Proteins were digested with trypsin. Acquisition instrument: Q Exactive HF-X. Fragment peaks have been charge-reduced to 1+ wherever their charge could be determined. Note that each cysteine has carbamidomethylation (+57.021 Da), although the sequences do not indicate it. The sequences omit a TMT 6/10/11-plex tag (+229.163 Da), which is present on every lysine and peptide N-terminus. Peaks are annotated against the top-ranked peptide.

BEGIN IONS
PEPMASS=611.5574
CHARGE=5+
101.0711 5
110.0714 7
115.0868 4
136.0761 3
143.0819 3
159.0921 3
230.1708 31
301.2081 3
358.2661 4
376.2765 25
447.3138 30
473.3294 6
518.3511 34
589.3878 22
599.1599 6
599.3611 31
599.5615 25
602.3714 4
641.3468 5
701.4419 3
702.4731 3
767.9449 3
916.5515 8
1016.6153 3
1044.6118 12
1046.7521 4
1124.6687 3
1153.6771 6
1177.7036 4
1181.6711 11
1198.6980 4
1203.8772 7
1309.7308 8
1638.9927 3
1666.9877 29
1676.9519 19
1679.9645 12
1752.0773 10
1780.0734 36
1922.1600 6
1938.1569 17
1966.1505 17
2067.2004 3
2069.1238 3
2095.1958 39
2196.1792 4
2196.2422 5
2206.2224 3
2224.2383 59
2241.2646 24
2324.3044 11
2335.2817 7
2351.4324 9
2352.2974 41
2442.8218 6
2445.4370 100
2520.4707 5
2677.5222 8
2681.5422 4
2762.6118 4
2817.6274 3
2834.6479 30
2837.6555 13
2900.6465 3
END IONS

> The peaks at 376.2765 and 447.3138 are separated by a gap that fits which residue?
The residue mass of alanine (A) is 71.0371, which matches the gap of 71.0373.

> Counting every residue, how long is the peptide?
A total of 18 residues.

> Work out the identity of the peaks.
{"Imm-Q": 101.0711, "Imm-H": 110.0714, "internal-AA-CO": 115.0868, "internal-AA": 143.0819, "Imm-W": 159.0921, "whole tag": 230.1708, "y1-H2O": 358.2661, "y1": 376.2765, "y2": 447.3138, "y3": 518.3511, "y4": 589.3878, "y5": 702.4731, "b4": 916.5515, "a5": 1016.6153, "b5": 1044.6118, "a6": 1153.6771, "b6": 1181.6711, "b7": 1309.7308, "a8": 1638.9927, "b8": 1666.9877, "a9": 1752.0773, "b9": 1780.0734, "a10": 1938.1569, "b10": 1966.1505, "a11": 2067.2004, "b11": 2095.1958, "a12": 2196.2422, "b12-H2O": 2206.2224, "b12": 2224.2383, "a13": 2324.3044, "b13-NH3": 2335.2817, "b13": 2352.2974}

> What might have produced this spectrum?
EAKEQHQKLWEEQLAAAK
Probability: 98%
Competing matches: none in contention

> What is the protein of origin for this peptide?
Glucosidase 2 subunit beta (PRKCSH, P14314), residues 189 to 206.

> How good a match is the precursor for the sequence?
The calculated m/z equals 611.5569; accordingly, the error equals +0.8 ppm.

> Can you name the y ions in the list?
y1, y2, y3, y4 and y5.

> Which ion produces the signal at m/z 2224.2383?
The peak at m/z 2224.2383 comes from b12, that is, the first 12 residues (EAKEQHQKLWEE), charge 1+.